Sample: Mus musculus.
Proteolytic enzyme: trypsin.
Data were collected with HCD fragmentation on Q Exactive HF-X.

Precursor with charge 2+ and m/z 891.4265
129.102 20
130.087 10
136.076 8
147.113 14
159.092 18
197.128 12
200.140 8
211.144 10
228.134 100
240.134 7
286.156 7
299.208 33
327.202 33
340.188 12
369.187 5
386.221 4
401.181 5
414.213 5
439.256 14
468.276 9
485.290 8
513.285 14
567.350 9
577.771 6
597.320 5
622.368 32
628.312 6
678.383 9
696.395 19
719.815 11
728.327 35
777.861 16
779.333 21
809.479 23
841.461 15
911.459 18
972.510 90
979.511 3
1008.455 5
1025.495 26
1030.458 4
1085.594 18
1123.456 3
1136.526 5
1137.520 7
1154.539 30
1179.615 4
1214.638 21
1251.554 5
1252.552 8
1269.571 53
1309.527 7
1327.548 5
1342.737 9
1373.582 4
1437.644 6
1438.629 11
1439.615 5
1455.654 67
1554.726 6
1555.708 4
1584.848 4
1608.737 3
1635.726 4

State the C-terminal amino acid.
K, that is, lysine.

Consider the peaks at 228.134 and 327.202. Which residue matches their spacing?
The step is 99.068; valine (V) has residue mass 99.068 and matches it.

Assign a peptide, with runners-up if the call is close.
GGLVWDENSSDGRYVK
Probability correct: 99%

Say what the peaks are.
147.113 -> y1 | 622.368 -> y5 | 911.459 -> y8 | 1025.495 -> y9 | 1154.539 -> y10 | 577.771 -> y10^2+ | 1269.571 -> y11 | 1455.654 -> y12 | 728.327 -> y12^2+ | 1554.726 -> y13 | 777.861 -> y13^2+ | 228.134 -> b3 | 327.202 -> b4 | 513.285 -> b5 | 628.312 -> b6 | 1635.726 -> b15 | 129.102 -> y1-H2O | 130.087 -> y1-NH3 | 1136.526 -> y10-H2O | 1137.520 -> y10-NH3 | 1251.554 -> y11-H2O | 1252.552 -> y11-NH3 | 1437.644 -> y12-H2O | 1438.629 -> y12-NH3 | 719.815 -> y12-NH3^2+ | 200.140 -> a3 | 299.208 -> a4 | 485.290 -> a5 | 286.156 -> internal VW | 401.181 -> internal VWD | 136.076 -> imm Y | 159.092 -> imm W